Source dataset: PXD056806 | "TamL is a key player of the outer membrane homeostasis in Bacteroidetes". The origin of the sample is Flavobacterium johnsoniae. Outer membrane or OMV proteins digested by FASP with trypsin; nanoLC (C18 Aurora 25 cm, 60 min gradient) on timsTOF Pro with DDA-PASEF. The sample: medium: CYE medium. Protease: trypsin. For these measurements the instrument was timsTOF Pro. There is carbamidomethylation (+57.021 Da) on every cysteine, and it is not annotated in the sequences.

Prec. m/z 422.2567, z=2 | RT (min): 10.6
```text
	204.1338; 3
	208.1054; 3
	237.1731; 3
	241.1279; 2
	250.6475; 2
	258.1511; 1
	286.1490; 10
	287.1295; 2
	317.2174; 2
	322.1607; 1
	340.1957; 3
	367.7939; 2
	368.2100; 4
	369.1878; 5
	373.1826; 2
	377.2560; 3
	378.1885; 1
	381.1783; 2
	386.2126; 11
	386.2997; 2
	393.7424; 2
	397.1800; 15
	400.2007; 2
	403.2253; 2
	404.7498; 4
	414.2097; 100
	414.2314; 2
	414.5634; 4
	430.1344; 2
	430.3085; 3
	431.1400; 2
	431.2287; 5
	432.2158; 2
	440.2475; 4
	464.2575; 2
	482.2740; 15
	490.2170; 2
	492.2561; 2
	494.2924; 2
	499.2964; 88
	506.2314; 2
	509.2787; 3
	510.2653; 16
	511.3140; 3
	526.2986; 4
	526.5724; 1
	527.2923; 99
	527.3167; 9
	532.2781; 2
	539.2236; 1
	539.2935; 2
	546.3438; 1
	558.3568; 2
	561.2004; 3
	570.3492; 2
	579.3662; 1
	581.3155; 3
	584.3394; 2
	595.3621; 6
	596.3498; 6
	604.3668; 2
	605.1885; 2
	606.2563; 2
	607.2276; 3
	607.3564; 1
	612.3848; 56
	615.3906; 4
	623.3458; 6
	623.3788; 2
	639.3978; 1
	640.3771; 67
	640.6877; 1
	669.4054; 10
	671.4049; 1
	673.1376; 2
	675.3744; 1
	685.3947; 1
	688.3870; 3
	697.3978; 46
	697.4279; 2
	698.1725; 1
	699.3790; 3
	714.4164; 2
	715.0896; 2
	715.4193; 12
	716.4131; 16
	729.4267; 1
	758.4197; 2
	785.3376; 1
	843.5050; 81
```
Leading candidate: REQILGK (confidence 90%)
PTMs: none
Molecular formula: C36H66N12O11
Bond coverage: 5 of 6
Protein: Peptidase M1 membrane alanine aminopeptidase domain-containing protein (SAMN05444388_104142, A0A1M5MDU4)
Position in protein: 516-522
Species: Flavobacterium johnsoniae
Precursor neutral mass: 842.499 Da
Fragment matches:
204.1338 y2
286.1490 b2
317.2174 y3
340.1957 b6-H2O²⁺
386.2126 a3
397.1800 b3-NH3
414.2097 b3
499.2964 a4
509.2787 b4-H2O
510.2653 b4-NH3
527.2923 b4
558.3568 y5
612.3848 a5
623.3458 b5-NH3
640.3771 b5
669.4054 a6
697.3978 b6
843.5050 parent